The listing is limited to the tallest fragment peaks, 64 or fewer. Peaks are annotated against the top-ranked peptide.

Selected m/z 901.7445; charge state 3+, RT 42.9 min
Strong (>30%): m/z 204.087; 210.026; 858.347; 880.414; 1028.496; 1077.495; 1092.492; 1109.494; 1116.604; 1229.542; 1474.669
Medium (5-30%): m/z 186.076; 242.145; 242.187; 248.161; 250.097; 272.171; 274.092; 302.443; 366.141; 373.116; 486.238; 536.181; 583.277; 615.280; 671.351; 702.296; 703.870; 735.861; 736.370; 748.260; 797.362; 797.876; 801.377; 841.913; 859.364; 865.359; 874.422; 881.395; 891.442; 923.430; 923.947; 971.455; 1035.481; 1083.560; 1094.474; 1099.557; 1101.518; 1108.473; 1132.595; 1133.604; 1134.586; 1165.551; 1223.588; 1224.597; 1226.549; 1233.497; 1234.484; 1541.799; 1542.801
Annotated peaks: y5 = 702.296; y6 +Y = 865.359; y8 +GL = 1035.481; y9 +G = 1092.492; y10 +H = 1229.542; y10^2+ = 615.280; y12^2+ +IK = 735.861; y14^2+ +PD = 841.913; y15^2+ +Y = 923.430; y18^2+ +PC[Carbamidomethyl]D = 1109.494; b4 = 486.238; b7 +PC[Carbamidomethyl]D = 858.347; b10 +YPD = 1233.497; b12 +IK = 1474.669; y9-CH4SO = 1028.496; y10-CH4SO = 1165.551; y10-CH4SO^2+ = 583.277; y12-CH4SO^2+ = 703.870; y15-CH4SO^2+ = 891.442; y18-CH4SO^2+ = 1077.495; b13-H2O^2+ = 797.362; parent-CH4SO^3+ = 880.414; internal PC[Carbamidomethyl]D = 373.116; internal PC[Carbamidomethyl]DY = 536.181; internal PC[Carbamidomethyl]DYPD = 748.260
Ranking:
1. C[Pyro-carbamidomethyl]TLKPC[Carbamidomethyl]DYPDIKHGGLYHENM[Oxidation]R (outside chance, 35%)
Precursor neutral mass: 2702.212 Da

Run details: Source species: Homo sapiens. Experimental condition: material: depleted plasma; time: baseline; treatment: none (pre-treatment); clinical group: axial spondyloarthritis, non-responder. The peptides come from proteins digested with trypsin. What were the spectra measured on? Q Exactive HF.